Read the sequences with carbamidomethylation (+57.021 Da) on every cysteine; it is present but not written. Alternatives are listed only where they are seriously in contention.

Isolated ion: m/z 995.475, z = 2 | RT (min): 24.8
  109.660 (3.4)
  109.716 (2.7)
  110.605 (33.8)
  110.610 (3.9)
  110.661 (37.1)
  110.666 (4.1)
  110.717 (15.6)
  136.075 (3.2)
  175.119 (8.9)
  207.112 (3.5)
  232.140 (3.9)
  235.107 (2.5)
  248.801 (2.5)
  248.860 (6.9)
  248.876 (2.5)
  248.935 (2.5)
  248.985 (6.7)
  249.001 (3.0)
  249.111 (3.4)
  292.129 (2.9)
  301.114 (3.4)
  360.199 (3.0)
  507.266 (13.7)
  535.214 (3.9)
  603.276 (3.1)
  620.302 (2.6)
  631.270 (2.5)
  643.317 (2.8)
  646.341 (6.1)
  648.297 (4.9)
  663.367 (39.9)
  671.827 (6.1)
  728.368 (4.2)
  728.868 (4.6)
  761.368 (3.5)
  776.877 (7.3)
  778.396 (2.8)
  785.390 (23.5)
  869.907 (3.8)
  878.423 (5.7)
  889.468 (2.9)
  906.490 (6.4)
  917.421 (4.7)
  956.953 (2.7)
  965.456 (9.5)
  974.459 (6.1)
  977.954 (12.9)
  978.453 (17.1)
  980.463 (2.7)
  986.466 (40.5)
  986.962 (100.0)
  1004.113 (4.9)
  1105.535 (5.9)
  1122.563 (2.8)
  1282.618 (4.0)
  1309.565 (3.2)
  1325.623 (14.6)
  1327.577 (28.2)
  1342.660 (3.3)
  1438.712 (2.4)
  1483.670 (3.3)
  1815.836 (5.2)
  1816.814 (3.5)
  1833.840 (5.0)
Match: AYGENIGYSEKDRFQGR [0.99]
Modified residues: none | Theoretical neutral mass: 1988.9341 Da | Cleavages seen: 14 of 16 | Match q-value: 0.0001 | Organism: Homo sapiens | Neutral mass: 1988.935 Da | Order not fixed by the main ion series: A1-Y2, S9-E10
Explained peaks: {"136.075": "imm. Y", "175.119": "y1+", "207.112": "a2+", "232.140": "y2+", "235.107": "b2+", "292.129": "b3+", "301.114": "internal GEN", "360.199": "y3+", "507.266": "y4+", "535.214": "b5+", "620.302": "a6+", "631.270": "b6-NH3+", "643.317": "y10++", "646.341": "y5-NH3+", "648.297": "b6+", "663.367": "y5+", "671.827": "y11++", "728.368": "y12++", "728.868": "y12++ 13C", "761.368": "y6-NH3+", "776.877": "y13-NH3++", "778.396": "y6+", "785.390": "y13++", "869.907": "y15-NH3++", "878.423": "y15++", "889.468": "y7-NH3+", "906.490": "y7+", "986.466": "prec-H2O++", "986.962": "prec-NH3++", "1105.535": "y9-NH3+", "1122.563": "y9+", "1309.565": "b12-H2O+", "1325.623": "y11-NH3+", "1327.577": "b12+", "1438.712": "y12-NH3+", "1483.670": "b13+", "1815.836": "b16+"}

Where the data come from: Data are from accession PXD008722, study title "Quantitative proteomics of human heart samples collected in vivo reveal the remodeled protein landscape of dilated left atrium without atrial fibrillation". Organism: Homo sapiens. Tissue homogenized, TCA precipitated, reduced/alkylated, Lys-C/trypsin in-solution digest, C18 SepPak desalting, high-pH reversed-phase prefractionation into 12 fractions; nano-LC C18 1 h gradient, Q Exactive HF, positive ESI, data-dependent Top12 HCD. Recorded for this sample: material: right atrium biopsy; clinical group: mitral valve regurgitation; fraction: 3. Proteins were cut into peptides with trypsin. The spectra were recorded with HCD fragmentation.